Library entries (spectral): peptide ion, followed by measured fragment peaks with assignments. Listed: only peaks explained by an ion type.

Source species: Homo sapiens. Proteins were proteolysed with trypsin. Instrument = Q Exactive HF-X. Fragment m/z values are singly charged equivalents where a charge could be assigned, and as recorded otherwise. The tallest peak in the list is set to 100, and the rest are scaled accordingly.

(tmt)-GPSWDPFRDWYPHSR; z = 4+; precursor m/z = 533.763
110.071 = 9 "imm H"; 112.087 = 4 "imm R-NH3"; 136.076 = 73 "imm Y"; 159.092 = 73 "imm W"; 175.119 = 21 "y(1)";
200.109 = 10 "y(3)(2+)"; 207.124 = 5 "int(PH-CO)"; 225.098 = 4 "int(HS)"; 230.170 = 12 "intact tag"; 235.119 = 24 "int(PH)";
239.630 = 3 "y(4)-H2O(2+)"; 245.126 = 3 "y(2)-NH3"; 248.635 = 21 "y(4)(2+)"; 259.197 = 3 "a(1)"; 262.151 = 24 "y(2)";
287.191 = 24 "b(1)"; 322.153 = 3 "int(PHS)"; 381.199 = 3 "y(3)-H2O"; 382.183 = 8 "y(3)-NH3"; 399.210 = 39 "y(3)";
401.230 = 6 "int(PFR)"; 443.282 = 16 "a(3)"; 453.266 = 7 "b(3)-H2O"; 471.277 = 46 "b(3)"; 478.252 = 4 "y(4)-H2O";
479.235 = 11 "y(4)-NH3"; 496.263 = 100 "y(4)"; 516.256 = 38 "int(DPFR)"; 629.361 = 13 "a(4)"; 657.356 = 7 "b(4)";
659.325 = 8 "y(5)"; 702.335 = 22 "int(PFRDW)"; 737.356 = 8 "b(10)(2+)"; 772.384 = 71 "b(5)"; 845.405 = 9 "y(6)";
865.399 = 16 "int(PFRDWY)"; 960.433 = 5 "y(7)"; 1099.507 = 6 "y(8)-NH3"; 1116.532 = 4 "y(8)"; 1172.607 = 4 "b(8)";
1263.602 = 10 "y(9)"; 1287.633 = 59 "b(9)"; 1343.632 = 10 "y(10)-NH3"; 1360.654 = 74 "y(10)"; 1608.781 = 9 "a(11)";
1636.777 = 3 "b(11)"
Match confidence: 99%